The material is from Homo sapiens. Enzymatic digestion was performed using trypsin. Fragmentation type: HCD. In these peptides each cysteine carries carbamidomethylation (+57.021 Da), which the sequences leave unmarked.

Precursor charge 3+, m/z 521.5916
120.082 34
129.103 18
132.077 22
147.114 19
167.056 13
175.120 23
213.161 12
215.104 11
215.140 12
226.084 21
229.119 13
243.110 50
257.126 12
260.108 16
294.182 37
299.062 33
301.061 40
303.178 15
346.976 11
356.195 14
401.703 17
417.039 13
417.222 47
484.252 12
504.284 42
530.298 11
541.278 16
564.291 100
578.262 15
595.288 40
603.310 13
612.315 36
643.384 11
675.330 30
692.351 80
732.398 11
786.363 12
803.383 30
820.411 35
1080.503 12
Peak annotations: y1 +R = 175.120, y2 +Q = 303.178, y3 +N = 417.222, y4 +F = 564.291, y5 +Q = 692.351, y6 +Q = 820.411, b2 +NQ = 243.110, b3 +L = 356.195, b4 +Q = 484.252, b5 +G = 541.278, b6 +A = 612.315, y5-NH3 = 675.330, y6-NH3 = 803.383, b2-NH3 = 226.084, b6-NH3 = 595.288, internal-QQ = 257.126, internal-MQ = 260.108, imm(F) = 120.082
Proposed sequence: NQLQGAMQQFNQR
Certainty: confident
Modifications: none | Chemical formula: C64H103N23O21S | Explained intensity: 61% | Cleavages seen: 11 of 12 | Taxon: Homo sapiens | Precursor neutral mass: 1561.753 Da | Order taken from the database: N1-Q2